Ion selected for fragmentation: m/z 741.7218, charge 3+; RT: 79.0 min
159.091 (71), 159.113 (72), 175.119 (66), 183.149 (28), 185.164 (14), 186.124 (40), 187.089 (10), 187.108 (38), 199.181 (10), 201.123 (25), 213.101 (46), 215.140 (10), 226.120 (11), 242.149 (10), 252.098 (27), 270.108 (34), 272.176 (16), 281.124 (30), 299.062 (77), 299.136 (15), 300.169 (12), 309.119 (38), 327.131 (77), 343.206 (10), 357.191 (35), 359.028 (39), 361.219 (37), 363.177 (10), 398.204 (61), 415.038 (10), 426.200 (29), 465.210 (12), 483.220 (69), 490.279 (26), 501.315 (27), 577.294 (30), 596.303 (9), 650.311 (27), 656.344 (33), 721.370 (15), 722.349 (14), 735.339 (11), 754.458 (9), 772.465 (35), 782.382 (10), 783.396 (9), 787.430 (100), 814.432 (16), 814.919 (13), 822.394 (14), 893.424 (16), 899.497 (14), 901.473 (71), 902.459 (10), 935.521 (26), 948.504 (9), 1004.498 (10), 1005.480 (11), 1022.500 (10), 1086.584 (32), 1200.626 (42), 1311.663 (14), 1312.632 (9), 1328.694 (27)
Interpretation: [-17.0265]-QGTGVGLWIQNGKNPLTDSVR
Estimated probability: 0.99
Not ruled out: -
Elemental formula: C97H155N29O31
Calculated monoisotopic mass: 2222.1444 Da
Precursor mass error: -0.4 ppm
Matched intensity: 65%
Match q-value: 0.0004
Ion assignments: 787.430 y7, 327.131 b4, 159.113 internal-SV-CO, 159.091 immonium W, 901.473 y8, 483.220 b6, 175.119 y1, 398.204 a5, 1200.626 y11, 186.124 internal-GK, 187.108 internal-SV, 309.119 b4-H2O, 361.219 y3, 357.191 internal-GLW, 270.108 b3, 656.344 y12-NH3++, 1086.584 y10, 577.294 y5, 426.200 b5, 252.098 b3-H2O, 1328.694 y12, 814.432 y14++, 272.176 internal-LW-CO, 299.136 a4, 1311.663 y12-NH3, 300.169 internal-LW, 465.210 b6-H2O, 782.382 b8, 343.206 y3-H2O, 242.149 internal-IQ, 215.140 internal-LT, 596.303 b7

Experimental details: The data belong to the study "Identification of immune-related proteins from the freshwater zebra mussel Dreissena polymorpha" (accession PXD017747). Sampled organism(s): Dreissena polymorpha. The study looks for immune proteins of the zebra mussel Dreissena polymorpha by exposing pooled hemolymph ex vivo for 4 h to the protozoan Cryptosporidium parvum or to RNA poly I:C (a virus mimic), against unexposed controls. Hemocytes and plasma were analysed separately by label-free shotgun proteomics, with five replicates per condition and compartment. Cleavage enzyme: trypsin. MS instrument: Q Exactive HF.